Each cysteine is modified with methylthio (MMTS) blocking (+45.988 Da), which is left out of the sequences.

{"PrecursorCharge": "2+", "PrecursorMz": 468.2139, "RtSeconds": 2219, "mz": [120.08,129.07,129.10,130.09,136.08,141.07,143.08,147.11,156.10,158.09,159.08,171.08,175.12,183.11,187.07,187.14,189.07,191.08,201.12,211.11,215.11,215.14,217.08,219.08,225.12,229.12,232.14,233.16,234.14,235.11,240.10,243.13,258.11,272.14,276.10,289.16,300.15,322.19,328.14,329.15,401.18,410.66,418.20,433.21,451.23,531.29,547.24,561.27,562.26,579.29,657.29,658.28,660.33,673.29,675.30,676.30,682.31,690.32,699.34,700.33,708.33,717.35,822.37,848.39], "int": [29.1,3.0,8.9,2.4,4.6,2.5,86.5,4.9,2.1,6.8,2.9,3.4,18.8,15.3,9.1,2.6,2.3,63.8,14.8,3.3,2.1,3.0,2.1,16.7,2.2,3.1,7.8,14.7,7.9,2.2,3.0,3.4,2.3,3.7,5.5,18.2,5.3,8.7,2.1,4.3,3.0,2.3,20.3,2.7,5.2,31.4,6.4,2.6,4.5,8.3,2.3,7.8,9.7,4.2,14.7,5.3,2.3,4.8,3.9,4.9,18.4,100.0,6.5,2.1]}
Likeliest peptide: SMGELEGGR - firm
PTMs: none
Chemical formula: C36H62N12O15S
Precursor error: -4.9 ppm
Intensity explained: 51%
Cleavages seen: 8 of 8
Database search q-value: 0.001
Source protein: Uncharacterized protein (AXG93_3818s1270, A0A176VGT0)
Precursor neutral mass: 934.413 Da
Peak assignments: 158.09 [y1-NH3+], 159.08 [GE-CO internal], 175.12 [y1+], 187.07 [GE internal], 189.07 [MG internal], 191.08 [a2+], 215.11 [y2-NH3+], 215.14 [EL-CO internal], 219.08 [b2+], 225.12 [EL-H2O internal], 232.14 [y2+], 243.13 [EL internal], 272.14 [y3-NH3+], 276.10 [b3+], 289.16 [y3+], 300.15 [GEL internal], 401.18 [y4-NH3+], 418.20 [y4+], 531.29 [y5+], 660.33 [y6+], 699.34 [y7-H2O+], 700.33 [y7-NH3+], 717.35 [y7+], 848.39 [y8+]

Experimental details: The sample was taken from Marchantia polymorpha. The proteins were cleaved with trypsin. Peptides were fragmented with HCD and the spectra were recorded on Orbitrap Exploris 480.